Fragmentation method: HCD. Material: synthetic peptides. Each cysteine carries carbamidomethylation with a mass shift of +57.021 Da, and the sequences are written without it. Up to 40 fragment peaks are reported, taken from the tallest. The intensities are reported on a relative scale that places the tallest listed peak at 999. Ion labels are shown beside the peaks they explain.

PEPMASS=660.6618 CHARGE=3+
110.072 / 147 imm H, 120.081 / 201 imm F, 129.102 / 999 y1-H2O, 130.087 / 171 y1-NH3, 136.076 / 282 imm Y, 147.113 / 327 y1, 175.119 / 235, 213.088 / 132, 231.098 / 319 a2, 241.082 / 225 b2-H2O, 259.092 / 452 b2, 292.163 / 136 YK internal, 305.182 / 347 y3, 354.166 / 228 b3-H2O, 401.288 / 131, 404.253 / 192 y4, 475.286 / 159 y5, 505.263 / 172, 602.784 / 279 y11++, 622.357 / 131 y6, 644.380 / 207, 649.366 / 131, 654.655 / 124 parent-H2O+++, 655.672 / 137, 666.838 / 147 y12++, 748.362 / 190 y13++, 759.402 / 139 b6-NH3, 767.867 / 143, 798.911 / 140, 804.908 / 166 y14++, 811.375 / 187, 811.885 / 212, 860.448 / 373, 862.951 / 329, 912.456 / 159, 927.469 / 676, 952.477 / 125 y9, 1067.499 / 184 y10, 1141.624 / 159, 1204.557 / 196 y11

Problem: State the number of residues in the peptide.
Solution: Residue count: 17.

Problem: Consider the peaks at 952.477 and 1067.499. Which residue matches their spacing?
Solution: The difference is 115.022, which corresponds to aspartate (D), residue mass 115.027.

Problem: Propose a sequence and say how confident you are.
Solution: EELLYKHDSNEFAVGTK, 99%

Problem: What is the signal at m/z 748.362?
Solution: m/z 748.362 is y13++: the last 13 residues (YKHDSNEFAVGTK), charge 2+.

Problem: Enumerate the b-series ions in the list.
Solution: b2.

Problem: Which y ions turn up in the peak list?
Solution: y1, y3, y4, y5, y6, y9, y10, y11, y12, y13 and y14.

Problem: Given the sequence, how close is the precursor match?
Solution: Theoretical m/z 660.6618; mass error 0.0 ppm.